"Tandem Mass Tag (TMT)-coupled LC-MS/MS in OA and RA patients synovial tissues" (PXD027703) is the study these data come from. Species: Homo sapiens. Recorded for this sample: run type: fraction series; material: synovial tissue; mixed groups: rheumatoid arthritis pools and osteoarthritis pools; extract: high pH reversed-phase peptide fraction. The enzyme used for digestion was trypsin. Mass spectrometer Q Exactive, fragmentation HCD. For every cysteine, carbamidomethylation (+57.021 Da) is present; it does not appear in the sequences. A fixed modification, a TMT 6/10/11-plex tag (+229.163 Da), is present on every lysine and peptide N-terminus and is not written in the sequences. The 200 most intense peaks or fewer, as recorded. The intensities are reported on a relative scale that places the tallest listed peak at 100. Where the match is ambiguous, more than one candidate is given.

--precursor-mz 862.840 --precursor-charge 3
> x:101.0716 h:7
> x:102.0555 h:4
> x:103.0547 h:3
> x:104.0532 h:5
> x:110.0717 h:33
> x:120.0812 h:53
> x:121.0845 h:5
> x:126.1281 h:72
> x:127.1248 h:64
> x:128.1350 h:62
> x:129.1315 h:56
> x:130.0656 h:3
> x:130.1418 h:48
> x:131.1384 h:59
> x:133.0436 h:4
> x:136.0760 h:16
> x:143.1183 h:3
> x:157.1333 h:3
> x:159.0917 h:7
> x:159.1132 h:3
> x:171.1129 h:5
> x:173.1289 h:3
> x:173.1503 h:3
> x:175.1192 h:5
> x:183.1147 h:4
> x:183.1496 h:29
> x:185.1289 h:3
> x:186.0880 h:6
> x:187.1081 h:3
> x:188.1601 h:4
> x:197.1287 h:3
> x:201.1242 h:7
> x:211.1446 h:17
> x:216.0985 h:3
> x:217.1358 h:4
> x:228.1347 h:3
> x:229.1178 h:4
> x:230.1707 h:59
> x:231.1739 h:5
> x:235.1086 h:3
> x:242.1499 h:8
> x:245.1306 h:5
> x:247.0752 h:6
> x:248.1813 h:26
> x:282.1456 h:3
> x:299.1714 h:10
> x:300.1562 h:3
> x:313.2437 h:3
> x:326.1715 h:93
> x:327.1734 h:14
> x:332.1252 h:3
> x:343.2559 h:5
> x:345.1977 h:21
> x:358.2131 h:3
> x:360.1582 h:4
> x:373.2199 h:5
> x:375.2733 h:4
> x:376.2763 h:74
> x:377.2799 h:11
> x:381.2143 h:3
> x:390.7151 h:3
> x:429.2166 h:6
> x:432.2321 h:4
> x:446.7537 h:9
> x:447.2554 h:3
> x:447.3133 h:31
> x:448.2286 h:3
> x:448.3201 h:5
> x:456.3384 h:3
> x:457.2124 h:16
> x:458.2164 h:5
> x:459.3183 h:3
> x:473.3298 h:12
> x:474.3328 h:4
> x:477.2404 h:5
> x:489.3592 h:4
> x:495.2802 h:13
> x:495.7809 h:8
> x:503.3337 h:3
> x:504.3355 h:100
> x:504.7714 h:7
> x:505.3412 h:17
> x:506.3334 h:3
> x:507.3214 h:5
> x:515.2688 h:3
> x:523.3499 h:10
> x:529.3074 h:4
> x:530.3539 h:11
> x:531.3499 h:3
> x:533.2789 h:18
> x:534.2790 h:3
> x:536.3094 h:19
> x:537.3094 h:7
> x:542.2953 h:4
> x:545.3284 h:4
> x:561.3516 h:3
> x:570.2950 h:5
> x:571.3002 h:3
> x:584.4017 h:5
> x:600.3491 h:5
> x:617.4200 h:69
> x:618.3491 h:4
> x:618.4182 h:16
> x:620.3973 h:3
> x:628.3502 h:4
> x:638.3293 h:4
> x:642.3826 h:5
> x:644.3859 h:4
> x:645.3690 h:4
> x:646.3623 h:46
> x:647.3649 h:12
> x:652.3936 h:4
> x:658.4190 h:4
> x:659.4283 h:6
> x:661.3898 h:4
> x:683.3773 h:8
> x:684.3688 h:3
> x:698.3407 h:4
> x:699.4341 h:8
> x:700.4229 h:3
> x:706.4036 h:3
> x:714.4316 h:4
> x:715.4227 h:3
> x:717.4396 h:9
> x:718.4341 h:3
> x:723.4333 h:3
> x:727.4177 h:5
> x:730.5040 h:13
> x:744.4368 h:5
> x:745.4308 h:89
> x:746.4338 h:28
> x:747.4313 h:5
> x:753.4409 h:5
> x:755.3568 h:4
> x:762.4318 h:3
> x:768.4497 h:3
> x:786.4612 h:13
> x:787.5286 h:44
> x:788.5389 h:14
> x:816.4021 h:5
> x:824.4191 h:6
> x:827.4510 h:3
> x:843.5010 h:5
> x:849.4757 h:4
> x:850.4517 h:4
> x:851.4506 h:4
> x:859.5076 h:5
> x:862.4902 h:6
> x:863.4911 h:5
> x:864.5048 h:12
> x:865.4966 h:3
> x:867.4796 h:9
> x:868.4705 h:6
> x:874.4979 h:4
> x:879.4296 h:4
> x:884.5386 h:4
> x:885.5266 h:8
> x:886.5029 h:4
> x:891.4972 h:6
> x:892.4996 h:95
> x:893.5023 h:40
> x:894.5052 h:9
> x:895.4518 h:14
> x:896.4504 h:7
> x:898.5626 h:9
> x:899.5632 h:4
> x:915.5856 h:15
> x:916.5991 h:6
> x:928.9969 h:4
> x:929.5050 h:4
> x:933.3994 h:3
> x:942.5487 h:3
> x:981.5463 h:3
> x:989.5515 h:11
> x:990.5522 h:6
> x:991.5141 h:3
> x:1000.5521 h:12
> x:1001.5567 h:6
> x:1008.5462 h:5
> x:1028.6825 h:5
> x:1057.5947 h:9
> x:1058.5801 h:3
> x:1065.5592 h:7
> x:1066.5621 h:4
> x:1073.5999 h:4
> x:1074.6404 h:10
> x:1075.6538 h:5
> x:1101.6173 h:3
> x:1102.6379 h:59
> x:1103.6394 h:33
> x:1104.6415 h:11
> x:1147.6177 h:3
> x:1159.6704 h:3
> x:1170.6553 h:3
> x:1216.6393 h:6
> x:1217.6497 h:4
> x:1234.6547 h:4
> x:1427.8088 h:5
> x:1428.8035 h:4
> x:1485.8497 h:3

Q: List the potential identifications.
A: N(+0.98)STIVFPLPIDMLQGIIGAK (99%)

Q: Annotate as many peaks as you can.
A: {"101.0716": "immonium Q", "104.0532": "immonium M", "120.0812": "immonium F", "121.0845": "immonium F isotope", "126.1281": "reporter", "127.1248": "reporter", "128.1350": "reporter", "129.1315": "reporter", "130.1418": "reporter", "131.1384": "reporter", "143.1183": "int. GI-CO", "171.1129": "int. GI", "183.1496": "int. PL-CO", "186.0880": "int. QG", "201.1242": "int. ID-CO", "211.1446": "int. PL", "217.1358": "int. FP-CO", "229.1178": "int. ID", "230.1707": "whole tag", "231.1739": "whole tag isotope", "242.1499": "int. LQ", "245.1306": "int. FP", "247.0752": "int. DM", "299.1714": "int. LQG", "326.1715": "int. PID", "327.1734": "int. PID isotope", "345.1977": "b1", "358.2131": "int. FPL", "360.1582": "int. IDM", "376.2763": "y1", "377.2799": "y1 isotope", "432.2321": "b2", "447.3133": "y2", "448.3201": "y2 isotope", "457.2124": "int. PIDM", "458.2164": "int. PIDM isotope", "504.3355": "y3", "505.3412": "y3 isotope", "515.2688": "b3-H2O", "533.2789": "b3", "534.2790": "b3 isotope", "536.3094": "int. PLPID", "537.3094": "int. PLPID isotope", "570.2950": "int. PIDML", "571.3002": "int. PIDML isotope", "617.4200": "y4", "618.4182": "y4 isotope", "628.3502": "b4-H2O", "646.3623": "b4", "647.3649": "b4 isotope", "717.4396": "a5", "727.4177": "b5-H2O", "730.5040": "y5", "745.4308": "b5", "746.4338": "b5 isotope", "747.4313": "b5 2nd isotope", "787.5286": "y6", "788.5389": "y6 isotope", "864.5048": "a6", "892.4996": "b6", "893.5023": "b6 isotope", "894.5052": "b6 2nd isotope", "898.5626": "y7-NH3", "899.5632": "y7-NH3 isotope", "915.5856": "y7", "989.5515": "b7", "990.5522": "b7 isotope", "1074.6404": "a8", "1102.6379": "b8", "1103.6394": "b8 isotope", "1104.6415": "b8 2nd isotope", "1427.8088": "b11", "1428.8035": "b11 isotope"}

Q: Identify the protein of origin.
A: Stomatin (STOM, P27105), residues 264 to 283.

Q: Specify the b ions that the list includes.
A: b1, b2, b3, b4, b5, b6, b7, b8 and b11.

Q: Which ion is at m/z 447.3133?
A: The identity of the m/z 447.3133 peak is y2: the last 2 residues (AK), charge 1+.